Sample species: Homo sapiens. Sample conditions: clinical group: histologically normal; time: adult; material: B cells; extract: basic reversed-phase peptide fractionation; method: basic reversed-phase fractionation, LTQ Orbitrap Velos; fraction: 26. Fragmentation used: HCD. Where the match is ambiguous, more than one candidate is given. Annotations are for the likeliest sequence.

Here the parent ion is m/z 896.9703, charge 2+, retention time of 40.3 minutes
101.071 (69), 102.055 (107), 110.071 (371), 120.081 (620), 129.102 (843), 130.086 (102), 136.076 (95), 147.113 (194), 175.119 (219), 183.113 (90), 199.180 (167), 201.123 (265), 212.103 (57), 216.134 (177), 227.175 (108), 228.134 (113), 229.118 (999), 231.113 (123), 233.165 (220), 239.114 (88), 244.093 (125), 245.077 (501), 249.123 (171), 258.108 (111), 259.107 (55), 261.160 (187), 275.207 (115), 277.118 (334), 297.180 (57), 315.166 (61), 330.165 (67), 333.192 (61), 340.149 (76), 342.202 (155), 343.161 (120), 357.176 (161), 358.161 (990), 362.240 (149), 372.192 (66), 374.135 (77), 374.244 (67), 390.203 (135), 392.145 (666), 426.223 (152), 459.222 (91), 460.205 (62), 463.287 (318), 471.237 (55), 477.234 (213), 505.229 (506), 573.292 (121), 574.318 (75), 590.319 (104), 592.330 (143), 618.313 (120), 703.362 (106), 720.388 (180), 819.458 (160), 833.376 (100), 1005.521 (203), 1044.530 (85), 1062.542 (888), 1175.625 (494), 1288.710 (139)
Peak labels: 147.113 [y1], 275.207 [y2], 362.240 [y3], 463.287 [y4], 592.330 [y5], 720.388 [y6], 819.458 [y7], 1005.521 [y9], 1062.542 [y10], 1175.625 [y11], 1288.710 [y12], 229.118 [b2], 358.161 [b3], 505.229 [b4], 618.313 [b5], 129.102 [y1-H2O], 130.086 [y1-NH3], 574.318 [y5-H2O], 703.362 [y6-NH3], 1044.530 [y10-H2O], 340.149 [b3-H2O], 201.123 [a2], 330.165 [a3], 477.234 [a4], 590.319 [a5], 199.180 [internal LL-CO], 216.134 [internal SK], 227.175 [internal LL], 228.134 [internal VQ], 233.165 [internal FL-CO], 244.093 [internal GGE], 245.077 [internal DE], 249.123 [internal EF-CO], 258.108 [internal QE], 259.107 [internal EF-H2O], 261.160 [internal FL], 277.118 [internal EF], 343.161 [internal GGEV], 357.176 [internal EVQ], 372.192 [internal EFL-H2O], 374.135 [internal DEF-H2O], 374.244 [internal FLL], 390.203 [internal EFL], 392.145 [internal DEF], 101.071 [Q immonium], 102.055 [E immonium], 120.081 [F immonium]
Candidate: LDEFLLGGEVQETSKK
Confidence in the match: 0.99
Calculated monoisotopic mass: 1791.9254 Da; Bonds covered: 13 of 15; Source protein: AP-1 complex subunit sigma-2 (AP1S2, P56377); Taxon: Homo sapiens; Residues the ladder does not order: L1-D2, G8-E9